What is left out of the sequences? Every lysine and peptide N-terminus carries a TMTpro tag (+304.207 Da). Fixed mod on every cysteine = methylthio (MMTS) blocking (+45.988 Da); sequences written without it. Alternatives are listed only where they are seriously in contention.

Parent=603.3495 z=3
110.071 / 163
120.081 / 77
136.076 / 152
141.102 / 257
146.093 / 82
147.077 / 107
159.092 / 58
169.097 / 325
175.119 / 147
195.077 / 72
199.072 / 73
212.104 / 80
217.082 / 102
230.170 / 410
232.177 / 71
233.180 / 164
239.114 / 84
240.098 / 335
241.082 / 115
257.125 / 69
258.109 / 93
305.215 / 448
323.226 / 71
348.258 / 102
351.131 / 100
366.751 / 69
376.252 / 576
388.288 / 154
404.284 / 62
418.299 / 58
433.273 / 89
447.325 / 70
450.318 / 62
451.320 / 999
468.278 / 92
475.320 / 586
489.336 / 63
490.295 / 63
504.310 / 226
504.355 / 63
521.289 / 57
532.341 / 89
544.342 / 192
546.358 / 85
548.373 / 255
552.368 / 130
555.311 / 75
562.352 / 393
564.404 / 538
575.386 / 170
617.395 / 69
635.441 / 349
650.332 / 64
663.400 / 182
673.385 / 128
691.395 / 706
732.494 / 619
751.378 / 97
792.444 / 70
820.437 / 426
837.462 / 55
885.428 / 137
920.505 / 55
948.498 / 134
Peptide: AVSEEQQPALK, probability 99%
Molecular formula: C67[13C]14H136N16[15N]4O25; Theoretical neutral mass: 1807.0337 Da; Precursor error: -3.9 ppm; Explained intensity: 65%; From protein: ATP-binding cassette sub-family F member 1 (ABCF1, Q8NE71); Location: 164-174; Observed mass: 1807.027 Da; Residues the ladder does not order: none
Ions assigned:
- y1+, 451.320
- b4+, 691.395
- y4+, 732.494
- b2+, 475.320
- b1+, 376.252
- y2+, 564.404
- tag ion, 305.215
- b5+, 820.437
- b3+, 562.352
- y3+, 635.441
- int. EQ-H2O, 240.098
- int. PA, 169.097
- int. PA-CO, 141.102
- b3-H2O+, 544.342
- a4+, 663.400
- b6+, 948.498
- b4-H2O+, 673.385
- a1+, 348.258
- int. SE, 217.082
- int. EQ, 258.109
- int. SE-H2O, 199.072
- a5+, 792.444
- a2+, 447.325
- y4++, 366.751
- int. QQ, 257.125
- a6+, 920.505

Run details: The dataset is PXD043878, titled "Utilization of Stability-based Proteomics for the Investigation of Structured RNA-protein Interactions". Source organism: Homo sapiens. Protein digestion was performed with trypsin. Recorded with HCD fragmentation (instrument: Orbitrap Exploris 480).